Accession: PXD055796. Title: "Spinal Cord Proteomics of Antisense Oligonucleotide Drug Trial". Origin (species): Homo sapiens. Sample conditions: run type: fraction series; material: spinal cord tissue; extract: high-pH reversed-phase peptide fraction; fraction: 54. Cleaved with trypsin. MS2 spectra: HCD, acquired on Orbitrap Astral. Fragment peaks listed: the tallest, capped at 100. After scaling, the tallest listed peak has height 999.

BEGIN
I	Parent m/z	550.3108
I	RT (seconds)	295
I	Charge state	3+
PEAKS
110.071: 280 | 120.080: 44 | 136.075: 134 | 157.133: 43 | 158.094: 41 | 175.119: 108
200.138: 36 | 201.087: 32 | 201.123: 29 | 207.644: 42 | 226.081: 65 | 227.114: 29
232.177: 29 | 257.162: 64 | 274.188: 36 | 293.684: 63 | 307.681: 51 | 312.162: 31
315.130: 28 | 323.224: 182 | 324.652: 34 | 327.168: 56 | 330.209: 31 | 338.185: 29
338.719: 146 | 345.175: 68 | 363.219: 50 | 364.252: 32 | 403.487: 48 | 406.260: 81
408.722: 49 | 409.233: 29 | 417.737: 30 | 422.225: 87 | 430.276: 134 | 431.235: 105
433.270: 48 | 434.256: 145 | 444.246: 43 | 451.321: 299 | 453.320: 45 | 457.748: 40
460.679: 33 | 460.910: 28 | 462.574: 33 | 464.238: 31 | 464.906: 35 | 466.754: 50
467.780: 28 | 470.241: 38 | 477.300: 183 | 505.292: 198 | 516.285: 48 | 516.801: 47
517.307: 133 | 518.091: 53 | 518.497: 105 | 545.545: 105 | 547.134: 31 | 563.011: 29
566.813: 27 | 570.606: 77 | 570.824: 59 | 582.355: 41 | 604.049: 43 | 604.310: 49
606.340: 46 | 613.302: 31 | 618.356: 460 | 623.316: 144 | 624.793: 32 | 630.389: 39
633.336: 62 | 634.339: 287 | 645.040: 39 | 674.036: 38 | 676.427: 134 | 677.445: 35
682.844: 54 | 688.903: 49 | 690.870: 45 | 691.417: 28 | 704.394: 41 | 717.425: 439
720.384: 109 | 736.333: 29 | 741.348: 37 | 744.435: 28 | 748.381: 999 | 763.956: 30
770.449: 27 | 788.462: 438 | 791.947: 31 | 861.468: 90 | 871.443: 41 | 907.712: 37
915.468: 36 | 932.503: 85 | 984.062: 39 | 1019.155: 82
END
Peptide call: [TMTpro]-EAENIAVTSGVVR
How sure: confident
Runners-up: -
Modifications: a TMTpro tag on the N-terminus
Theoretical neutral mass: 1647.9116 Da
Precursor error: -0.6 ppm
Matched intensity: 50%
Order not shown by the fragments: G10-V11
What each peak is: y1-NH3 158.09, y1 175.12, internal AE 201.09, internal VT 201.12, y2-NH3 257.16, y2 274.19, internal AEN 315.13, internal VTSG 345.18, a1 406.26, y4 430.28, b1 434.26, a2 477.30, b2 505.29, y5 517.31, a3 606.34, y6 618.36, b3 634.34, y7 717.43, a4 720.38, b4 748.38, y8-H2O 770.45, y8 788.46, b5 861.47, b6-NH3 915.47, b6 932.50